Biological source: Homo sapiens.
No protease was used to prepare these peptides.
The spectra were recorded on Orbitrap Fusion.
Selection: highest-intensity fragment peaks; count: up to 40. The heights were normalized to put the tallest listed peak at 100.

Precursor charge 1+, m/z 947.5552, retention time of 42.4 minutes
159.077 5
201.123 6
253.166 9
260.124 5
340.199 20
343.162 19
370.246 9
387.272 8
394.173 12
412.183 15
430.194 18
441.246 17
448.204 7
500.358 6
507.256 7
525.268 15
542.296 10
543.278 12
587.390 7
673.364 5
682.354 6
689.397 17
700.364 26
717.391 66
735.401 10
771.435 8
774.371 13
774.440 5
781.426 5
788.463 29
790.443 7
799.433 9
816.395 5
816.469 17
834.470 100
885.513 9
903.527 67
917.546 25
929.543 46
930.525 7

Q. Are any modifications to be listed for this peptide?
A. Negative.

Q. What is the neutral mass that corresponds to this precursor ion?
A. 946.548 Da; that is (m/z − 1.00728) times 1.

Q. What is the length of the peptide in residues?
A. Number of residues: 9.

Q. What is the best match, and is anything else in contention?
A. SATTSLRVL - confident

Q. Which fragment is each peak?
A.
mz,ion
159.077,b2+
260.124,b3+
343.162,b4-H2O+
387.272,y3+
430.194,b5-H2O+
448.204,b5+
500.358,y4+
543.278,b6-H2O+
587.390,y5+
689.397,a7+
700.364,b7-NH3+
717.391,b7+
799.433,b8-NH3+
929.543,precursor-H2O+
930.525,precursor-NH3+

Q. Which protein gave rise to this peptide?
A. Beta-alanine-activating enzyme (AASDH, Q4L235), residues 307 to 315.